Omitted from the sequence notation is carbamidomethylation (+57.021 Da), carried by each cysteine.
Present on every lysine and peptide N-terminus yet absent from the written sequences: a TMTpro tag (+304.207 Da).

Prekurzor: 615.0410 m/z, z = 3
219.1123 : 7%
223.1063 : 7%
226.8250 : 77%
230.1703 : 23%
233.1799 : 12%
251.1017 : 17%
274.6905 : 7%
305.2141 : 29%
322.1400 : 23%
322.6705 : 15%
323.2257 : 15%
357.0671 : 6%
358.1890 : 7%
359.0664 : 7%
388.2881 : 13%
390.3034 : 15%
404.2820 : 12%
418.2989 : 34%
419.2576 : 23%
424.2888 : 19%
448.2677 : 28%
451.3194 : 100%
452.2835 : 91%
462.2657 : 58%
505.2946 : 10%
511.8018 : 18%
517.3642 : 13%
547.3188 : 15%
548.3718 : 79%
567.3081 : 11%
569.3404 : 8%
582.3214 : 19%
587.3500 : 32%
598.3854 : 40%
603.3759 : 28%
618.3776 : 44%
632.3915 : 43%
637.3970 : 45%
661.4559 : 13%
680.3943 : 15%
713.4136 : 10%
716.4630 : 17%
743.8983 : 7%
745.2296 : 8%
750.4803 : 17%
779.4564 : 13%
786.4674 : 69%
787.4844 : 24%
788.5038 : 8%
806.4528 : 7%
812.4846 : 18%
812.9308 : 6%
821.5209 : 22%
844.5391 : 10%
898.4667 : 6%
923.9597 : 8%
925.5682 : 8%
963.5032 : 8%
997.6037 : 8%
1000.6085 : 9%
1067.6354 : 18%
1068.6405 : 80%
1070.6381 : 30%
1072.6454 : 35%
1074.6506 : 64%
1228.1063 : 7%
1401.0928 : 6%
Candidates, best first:
1. EALPAHVAIWK | 99%
Modified residues: only the fixed ones
Formula: C75[13C]14H141N17[15N]4O20
Mass error: -0.1 ppm
Share of listed intensity explained: 32%
Cleavages seen: 8 of 10
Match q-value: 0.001
Neutral mass: 1842.101 Da
Ions assigned: 451.3194 [y1] | 452.2835 [y5-NH3^2+] | 786.4674 [b5] | 462.2657 [b6^2+] | 637.3970 [y2] | 618.3776 [b3] | 305.2141 [intact tag] | 821.5209 [y4] | 511.8018 [b7^2+] | 750.4803 [y3] | 547.3188 [b8^2+] | 505.2946 [b2]

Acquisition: The sample was digested using trypsin. The experiment used Orbitrap Fusion Lumos as its mass spectrometer.